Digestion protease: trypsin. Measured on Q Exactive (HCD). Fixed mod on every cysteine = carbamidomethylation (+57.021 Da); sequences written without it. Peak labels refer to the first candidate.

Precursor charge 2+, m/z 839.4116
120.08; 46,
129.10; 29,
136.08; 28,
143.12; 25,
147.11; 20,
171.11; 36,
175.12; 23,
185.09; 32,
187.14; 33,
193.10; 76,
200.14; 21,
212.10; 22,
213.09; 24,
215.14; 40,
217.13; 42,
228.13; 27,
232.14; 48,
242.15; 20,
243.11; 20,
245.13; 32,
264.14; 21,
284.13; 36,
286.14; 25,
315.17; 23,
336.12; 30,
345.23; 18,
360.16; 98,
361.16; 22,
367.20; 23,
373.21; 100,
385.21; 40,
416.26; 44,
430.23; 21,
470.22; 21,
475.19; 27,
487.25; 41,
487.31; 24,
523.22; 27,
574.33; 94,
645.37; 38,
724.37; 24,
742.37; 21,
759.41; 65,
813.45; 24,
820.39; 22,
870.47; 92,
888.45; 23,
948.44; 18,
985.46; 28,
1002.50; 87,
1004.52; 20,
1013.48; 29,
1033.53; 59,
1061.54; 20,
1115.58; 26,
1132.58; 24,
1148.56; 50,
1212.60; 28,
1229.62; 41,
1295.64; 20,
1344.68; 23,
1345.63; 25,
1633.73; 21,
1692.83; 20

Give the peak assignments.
[(147.11, "y1 +K"), (373.21, "y3 +PE"), (487.25, "y4 +N"), (813.45, "y8"), (870.47, "y9 +G"), (1033.53, "y10 +Y"), (1148.56, "y11 +D"), (1295.64, "y12 +F"), (171.11, "b2 +VA"), (286.14, "b3 +D"), (129.10, "y1-H2O"), (470.22, "y4-NH3"), (143.12, "a2"), (228.13, "int. GGI"), (284.13, "int. ADP"), (336.12, "int. DYG"), (360.16, "int. DPF"), (475.19, "int. DPFD"), (523.22, "int. PFDY"), (120.08, "imm(F)"), (136.08, "imm(Y)")]

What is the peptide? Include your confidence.
1) VADPFDYGGGIVNPEK: almost certain, 99%